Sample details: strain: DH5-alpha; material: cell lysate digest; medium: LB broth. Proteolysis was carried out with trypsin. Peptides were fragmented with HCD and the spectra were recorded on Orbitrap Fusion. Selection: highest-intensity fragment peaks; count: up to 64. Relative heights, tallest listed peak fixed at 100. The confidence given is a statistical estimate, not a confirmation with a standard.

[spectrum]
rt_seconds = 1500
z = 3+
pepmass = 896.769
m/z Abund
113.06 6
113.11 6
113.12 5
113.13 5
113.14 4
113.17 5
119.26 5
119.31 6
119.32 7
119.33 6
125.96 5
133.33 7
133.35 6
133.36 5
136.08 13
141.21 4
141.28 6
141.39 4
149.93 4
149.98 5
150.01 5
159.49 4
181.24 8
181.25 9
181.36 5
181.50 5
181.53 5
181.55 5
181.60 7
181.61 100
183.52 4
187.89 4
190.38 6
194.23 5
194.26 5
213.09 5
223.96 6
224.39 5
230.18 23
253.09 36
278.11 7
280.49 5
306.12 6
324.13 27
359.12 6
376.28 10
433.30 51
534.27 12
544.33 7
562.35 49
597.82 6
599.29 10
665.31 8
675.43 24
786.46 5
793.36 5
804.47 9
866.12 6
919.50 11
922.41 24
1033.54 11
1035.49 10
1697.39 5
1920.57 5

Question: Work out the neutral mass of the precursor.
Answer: The m/z less the proton mass (1.00728), all multiplied by 3, is 2687.285 Da.

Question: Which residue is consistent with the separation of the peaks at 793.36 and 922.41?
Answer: Gap of 129.05 observed, consistent with residue mass 129.04 for glutamate (E).

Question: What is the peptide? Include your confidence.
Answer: DHAPLMQEINQTGGYNDEIEGK[+229.1629], 0.99

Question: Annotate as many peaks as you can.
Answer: 136.08 imm. Y, 253.09 b2, 278.11 YN internal, 306.12 b3-H2O, 324.13 b3, 359.12 NDE internal, 376.28 y1, 433.30 y2, 534.27 b5, 544.33 y3-H2O, 562.35 y3, 599.29 PLMQE internal, 665.31 b6, 675.43 y4, 786.46 y5-H2O, 793.36 b7, 804.47 y5, 919.50 y6, 922.41 b8, 1033.54 y7, 1035.49 b9

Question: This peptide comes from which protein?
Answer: ATP synthase subunit alpha (atpA, P0ABB2), residues 478 to 499.

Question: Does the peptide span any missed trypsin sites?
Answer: Missed cleavages: none.

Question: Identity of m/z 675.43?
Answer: You are looking at y4 at m/z 675.43, which corresponds to the last 4 residues (IEGK), charge 1+.

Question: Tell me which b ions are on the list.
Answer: b2, b3, b5, b6, b7, b8 and b9.